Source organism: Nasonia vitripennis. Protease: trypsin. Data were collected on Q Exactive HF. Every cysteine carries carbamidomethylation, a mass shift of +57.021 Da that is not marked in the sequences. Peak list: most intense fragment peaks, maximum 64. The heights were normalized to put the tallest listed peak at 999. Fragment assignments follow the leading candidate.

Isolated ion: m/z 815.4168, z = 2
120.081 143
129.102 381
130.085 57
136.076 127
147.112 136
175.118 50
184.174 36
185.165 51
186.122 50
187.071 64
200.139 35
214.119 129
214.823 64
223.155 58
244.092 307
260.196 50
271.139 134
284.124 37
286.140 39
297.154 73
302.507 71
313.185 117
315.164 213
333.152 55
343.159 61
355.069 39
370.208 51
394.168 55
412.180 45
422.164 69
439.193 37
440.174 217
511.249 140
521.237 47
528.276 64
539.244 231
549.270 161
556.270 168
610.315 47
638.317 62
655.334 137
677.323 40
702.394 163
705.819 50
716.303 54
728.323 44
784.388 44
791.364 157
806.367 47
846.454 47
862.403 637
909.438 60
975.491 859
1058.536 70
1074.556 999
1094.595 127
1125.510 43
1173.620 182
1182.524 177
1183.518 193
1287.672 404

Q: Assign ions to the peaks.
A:
y1 +K: 147.112
y2 +I: 260.196
y4 +CE: 549.270
y5 +Q: 677.323
y6 +N: 791.364
y7 +A: 862.403
y8 +I: 975.491
y9 +V: 1074.556
y10 +V: 1173.620
y11 +N: 1287.672
b2 +GE: 187.071
b3 +G: 244.092
b4 +V: 343.159
b6 +NV: 556.270
b7 +V: 655.334
y1-H2O: 129.102
y1-NH3: 130.085
b5-H2O: 439.193
b5-NH3: 440.174
b6-NH3: 539.244
b7-NH3: 638.317
a4: 315.164
a6: 528.276
int VN-CO: 186.122
int VN: 214.119
int GVN: 271.139
int EGV: 286.140
int VNV: 313.185
int GVNV: 370.208

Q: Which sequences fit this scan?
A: GEGVNVVIANQCEIK (prob. 99%)

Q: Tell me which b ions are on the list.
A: b2, b3, b4, b6 and b7.

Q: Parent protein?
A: Uncharacterized protein (A0A7M7H4F7), residues 1599 to 1613; the same sequence is also encoded elsewhere (other genes: 1).

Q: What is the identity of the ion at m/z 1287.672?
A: The peak at m/z 1287.672 is assigned to y11, which represents the last 11 residues (NVVIANQCEIK), charge 1+.